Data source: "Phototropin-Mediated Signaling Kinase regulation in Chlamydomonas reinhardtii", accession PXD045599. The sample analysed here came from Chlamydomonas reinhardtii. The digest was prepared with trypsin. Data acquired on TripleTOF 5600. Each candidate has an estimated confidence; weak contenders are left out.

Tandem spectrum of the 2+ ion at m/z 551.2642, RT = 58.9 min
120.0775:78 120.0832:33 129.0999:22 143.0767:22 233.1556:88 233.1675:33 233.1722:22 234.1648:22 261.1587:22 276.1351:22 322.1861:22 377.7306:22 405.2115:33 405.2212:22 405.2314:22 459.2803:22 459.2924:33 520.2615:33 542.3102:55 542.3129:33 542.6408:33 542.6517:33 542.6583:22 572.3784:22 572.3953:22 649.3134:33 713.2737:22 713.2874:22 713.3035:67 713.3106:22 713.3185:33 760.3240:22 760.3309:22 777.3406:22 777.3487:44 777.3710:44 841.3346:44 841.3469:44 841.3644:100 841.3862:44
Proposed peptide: LFQEDM[Oxidation]FR
ID confidence: 0.90
Calculated monoisotopic mass: 1100.4961 Da | Precursor mass error: +16.1 ppm | Intensity explained: 18% | Bonds covered: 3 of 7 | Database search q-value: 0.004 | Measured neutral mass: 1100.514 Da
Ions assigned:
120.0775 78 ?
120.0832 33 immonium F
129.0999 22 ?
143.0767 22 ?
233.1556 88 ?
233.1675 33 a_2
233.1722 22 ?
234.1648 22 ?
261.1587 22 b_2
276.1351 22 ?
322.1861 22 y_2
377.7306 22 ?
405.2115 33 ?
405.2212 22 y_3-CH4SO
405.2314 22 ?
459.2803 22 ?
459.2924 33 ?
520.2615 33 ?
542.3102 55 ?
542.3129 33 ?
542.6408 33 ?
542.6517 33 ?
542.6583 22 ?
572.3784 22 ?
572.3953 22 ?
649.3134 33 ?
713.2737 22 ?
713.2874 22 y_5
713.3035 67 ?
713.3106 22 ?
713.3185 33 ?
760.3240 22 ?
760.3309 22 ?
777.3406 22 ?
777.3487 44 y_6-CH4SO
777.3710 44 ?
841.3346 44 ?
841.3469 44 y_6
841.3644 100 ?
841.3862 44 ?